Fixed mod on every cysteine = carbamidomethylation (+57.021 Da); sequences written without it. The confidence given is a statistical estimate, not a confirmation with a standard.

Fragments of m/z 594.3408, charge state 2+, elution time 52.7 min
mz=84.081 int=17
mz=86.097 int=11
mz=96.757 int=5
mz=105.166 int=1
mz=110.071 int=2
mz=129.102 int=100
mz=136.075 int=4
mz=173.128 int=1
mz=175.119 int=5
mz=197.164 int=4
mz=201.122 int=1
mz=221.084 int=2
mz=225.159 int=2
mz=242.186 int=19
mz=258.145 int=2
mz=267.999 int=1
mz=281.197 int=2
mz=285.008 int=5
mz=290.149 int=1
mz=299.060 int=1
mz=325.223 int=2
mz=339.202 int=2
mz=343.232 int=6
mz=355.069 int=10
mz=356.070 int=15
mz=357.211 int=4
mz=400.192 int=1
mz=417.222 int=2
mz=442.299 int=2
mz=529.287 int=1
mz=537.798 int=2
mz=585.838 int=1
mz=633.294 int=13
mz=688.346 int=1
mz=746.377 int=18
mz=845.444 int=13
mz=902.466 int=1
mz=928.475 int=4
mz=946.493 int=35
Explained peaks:
- y1 +R, 175.119
- y3 +NQ, 417.222
- y5 +SE, 633.294
- y6 +I, 746.377
- y7 +V, 845.444
- y8 +T, 946.493
- y9++ +K, 537.798
- b2 +IK, 242.186
- b3 +T, 343.232
- b4 +V, 442.299
- y3-NH3, 400.192
- y8-H2O, 928.475
- y9-NH3++, 529.287
- b2-NH3, 225.159
- b3-H2O, 325.223
- int(TV-CO), 173.128
- int(TV), 201.122
- Imm-K-NH3, 84.081
- Imm-L/I, 86.097
Best candidate: IKTVISENQR [99%]
Chemical formula: C50H90N16O17; Precursor mass error: +0.1 ppm; Matched intensity: 48%; Bond coverage: 7 of 9; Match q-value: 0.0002; From protein: Large ribosomal subunit protein uL29 (TRIADDRAFT_35487, B3RP19); Residues: 58-67; Stretches of unproven order: S6-E7, N8-Q9

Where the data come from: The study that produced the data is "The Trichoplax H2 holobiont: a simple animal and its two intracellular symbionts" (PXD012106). Derived from Trichoplax sp. H2. Recorded for this sample: material: whole animals. The digest was prepared with trypsin. Fragmentation by HCD; spectra measured on Q Exactive.